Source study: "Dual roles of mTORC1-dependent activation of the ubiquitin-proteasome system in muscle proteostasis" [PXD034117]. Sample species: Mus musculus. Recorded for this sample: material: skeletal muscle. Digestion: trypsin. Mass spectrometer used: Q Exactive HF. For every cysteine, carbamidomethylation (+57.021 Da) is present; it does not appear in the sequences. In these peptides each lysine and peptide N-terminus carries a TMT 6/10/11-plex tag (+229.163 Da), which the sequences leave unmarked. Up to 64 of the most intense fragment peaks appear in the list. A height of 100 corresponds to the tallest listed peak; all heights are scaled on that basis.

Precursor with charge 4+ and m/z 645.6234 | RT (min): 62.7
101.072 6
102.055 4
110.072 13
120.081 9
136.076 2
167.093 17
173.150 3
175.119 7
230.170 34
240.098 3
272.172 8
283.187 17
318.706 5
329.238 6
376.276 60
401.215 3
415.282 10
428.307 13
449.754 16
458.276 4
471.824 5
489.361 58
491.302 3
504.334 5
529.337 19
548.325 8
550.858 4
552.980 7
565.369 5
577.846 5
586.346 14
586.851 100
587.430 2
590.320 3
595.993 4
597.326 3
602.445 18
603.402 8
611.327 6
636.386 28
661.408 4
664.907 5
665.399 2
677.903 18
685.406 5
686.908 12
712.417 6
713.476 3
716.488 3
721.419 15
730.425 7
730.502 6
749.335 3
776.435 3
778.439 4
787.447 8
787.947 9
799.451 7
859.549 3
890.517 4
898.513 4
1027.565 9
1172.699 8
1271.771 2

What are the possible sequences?
KLELDDVTSNM(ox)EQIIK, firm, 99%

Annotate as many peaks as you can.
586.851 -> b6^2+, 376.276 -> y1, 489.361 -> y2, 230.170 -> tag ion, 636.386 -> b7^2+, 529.337 -> b5^2+, 602.445 -> y3, 677.903 -> b8-18^2+, 721.419 -> b9-18^2+, 686.908 -> b8^2+, 415.282 -> b3^2+, 787.947 -> b10^2+ isotope, 1172.699 -> b6, 787.447 -> b10^2+, 730.425 -> b9^2+, 730.502 -> y4, 101.072 -> imm(Q), 471.824 -> b4^2+, 577.846 -> b6-18^2+, 778.439 -> b10-18^2+, 102.055 -> imm(E), 859.549 -> y5, 713.476 -> y4-17, 587.430 -> b1, 1271.771 -> b7